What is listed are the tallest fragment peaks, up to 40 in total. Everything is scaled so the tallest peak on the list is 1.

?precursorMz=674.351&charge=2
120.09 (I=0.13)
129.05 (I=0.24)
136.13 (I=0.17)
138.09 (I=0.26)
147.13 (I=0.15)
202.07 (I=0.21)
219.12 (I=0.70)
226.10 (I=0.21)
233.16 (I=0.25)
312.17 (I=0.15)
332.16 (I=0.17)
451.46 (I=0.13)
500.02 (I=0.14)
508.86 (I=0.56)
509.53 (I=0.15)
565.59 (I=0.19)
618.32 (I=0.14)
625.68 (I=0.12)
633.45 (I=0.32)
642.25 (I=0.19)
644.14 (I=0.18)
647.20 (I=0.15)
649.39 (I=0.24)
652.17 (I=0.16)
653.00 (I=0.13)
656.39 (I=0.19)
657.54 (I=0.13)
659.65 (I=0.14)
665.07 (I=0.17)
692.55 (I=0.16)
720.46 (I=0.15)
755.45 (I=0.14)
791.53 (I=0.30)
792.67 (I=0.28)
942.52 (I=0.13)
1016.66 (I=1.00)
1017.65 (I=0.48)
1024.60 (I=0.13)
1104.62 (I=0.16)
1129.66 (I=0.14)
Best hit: AM(ox)LPQAATGSTGVK, 90%
Chemical formula: C56H98N16O20S | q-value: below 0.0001 | Organism: Toxoplasma gondii | Measured neutral mass: 1346.687 Da
Peak identities: y11 (1016.66); b2 (219.12); y11++ (508.86); y11 M+1 (1017.65); y9 (791.53); y1-H2O (129.05); y7 (649.39); b2-NH3 (202.07); y12++ (565.59); b3 (332.16); y1 (147.13); y8 (720.46); y12 (1129.66); y10-H2O++ (451.46)

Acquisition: Organism(s): Toxoplasma gondii. Proteins were subjected to digestion with trypsin. The instrument used was Orbitrap Eclipse. Low-resolution MS/MS; allow 0.5 m/z on fragment masses.